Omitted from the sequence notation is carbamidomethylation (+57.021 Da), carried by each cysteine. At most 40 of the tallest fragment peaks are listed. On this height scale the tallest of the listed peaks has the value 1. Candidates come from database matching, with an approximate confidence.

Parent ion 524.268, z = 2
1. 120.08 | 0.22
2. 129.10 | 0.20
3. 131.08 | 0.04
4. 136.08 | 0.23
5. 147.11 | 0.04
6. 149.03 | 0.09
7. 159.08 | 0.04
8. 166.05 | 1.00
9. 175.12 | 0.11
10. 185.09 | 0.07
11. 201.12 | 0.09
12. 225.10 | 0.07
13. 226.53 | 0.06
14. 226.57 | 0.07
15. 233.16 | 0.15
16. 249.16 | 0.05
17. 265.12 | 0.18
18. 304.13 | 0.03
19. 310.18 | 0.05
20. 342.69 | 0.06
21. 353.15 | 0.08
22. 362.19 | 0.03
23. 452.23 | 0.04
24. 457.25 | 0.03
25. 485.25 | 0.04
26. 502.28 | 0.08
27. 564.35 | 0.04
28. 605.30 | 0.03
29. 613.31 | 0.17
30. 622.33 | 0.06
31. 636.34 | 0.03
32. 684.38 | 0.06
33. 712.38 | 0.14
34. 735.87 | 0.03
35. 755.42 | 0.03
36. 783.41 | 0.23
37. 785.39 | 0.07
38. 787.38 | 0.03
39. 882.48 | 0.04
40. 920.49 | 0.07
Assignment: FISHQVAVM[+15.9949] (prob. 99%)
PTMs: oxidation on M9
Molecular formula: C47H74N12O13S
Calculated mass: 1046.5219 Da
Share of listed intensity explained: 63%
Cleavages seen: 6 of 8
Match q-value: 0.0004
Protein's organism: Fervidobacterium pennivorans
Measured neutral mass: 1046.521 Da
Termini: one end was not made by the enzyme
Residues the ladder does not order: F1-I2, S3-H4
Explained peaks: y(1) (166.05); b(7) (783.41); imm(F) (120.08); y(2) (265.12); b(5) (613.31); a(2) (233.16); b(6) (712.38); y(2)-64 (201.12); int(SHQ) (353.15); int(SH) (225.10); a(6) (684.38); b(4) (485.25); int(SHQV) (452.23); b(8) (882.48); a(4) (457.25); a(7) (755.42); y(6)-64 (636.34); y(7) (787.38)

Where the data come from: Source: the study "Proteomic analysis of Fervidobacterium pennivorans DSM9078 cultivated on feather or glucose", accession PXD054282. Sample: Fervidobacterium pennivorans DSM 9078. Sample details: strain: DSM 9078; genome: CP003260. Digest: trypsin. The data come from Orbitrap Exploris 480.